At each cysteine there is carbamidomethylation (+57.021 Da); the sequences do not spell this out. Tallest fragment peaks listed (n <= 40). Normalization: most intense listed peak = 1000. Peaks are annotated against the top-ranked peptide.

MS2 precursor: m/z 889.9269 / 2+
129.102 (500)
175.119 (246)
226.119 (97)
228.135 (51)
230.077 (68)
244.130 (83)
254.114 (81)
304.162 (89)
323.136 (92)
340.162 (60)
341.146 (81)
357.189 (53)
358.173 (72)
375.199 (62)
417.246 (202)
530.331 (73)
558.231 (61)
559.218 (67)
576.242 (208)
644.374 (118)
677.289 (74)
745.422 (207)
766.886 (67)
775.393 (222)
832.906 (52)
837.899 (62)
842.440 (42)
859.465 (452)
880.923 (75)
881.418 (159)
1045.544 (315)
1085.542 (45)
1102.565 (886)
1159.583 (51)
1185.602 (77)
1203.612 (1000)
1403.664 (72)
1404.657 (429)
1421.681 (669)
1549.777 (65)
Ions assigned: 175.119 = y1+, 228.135 = internal NI, 230.077 = b2+, 244.130 = internal DK, 304.162 = y2+, 340.162 = b3-H2O+, 341.146 = b3-NH3+, 358.173 = b3+, 417.246 = y3+, 530.331 = y4+, 644.374 = y5+, 745.422 = y6+, 766.886 = y12-NH3++, 775.393 = y12++, 832.906 = y13++, 842.440 = y7-NH3+, 859.465 = y7+, 880.923 = parent-H2O++, 881.418 = parent-NH3++, 1403.664 = y11-H2O+, 1404.657 = y11-NH3+, 1421.681 = y11+, 1549.777 = y12+
Peptide: NDKW[+15.9949]TGW[+15.9949]NTNILER (99%)
Molecular formula: C77H115N23O26
Calculated monoisotopic mass: 1777.8384 Da
Bond coverage: 10 of 13
Measured neutral mass: 1777.839 Da

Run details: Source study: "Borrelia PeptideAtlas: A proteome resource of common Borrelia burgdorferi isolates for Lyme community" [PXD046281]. Organism of origin: Borreliella burgdorferi. Experimental condition: run type: fraction series; strain: B31-5A4; extract: total proteome, high pH reversed-phase fractionation; fraction: fraction 5.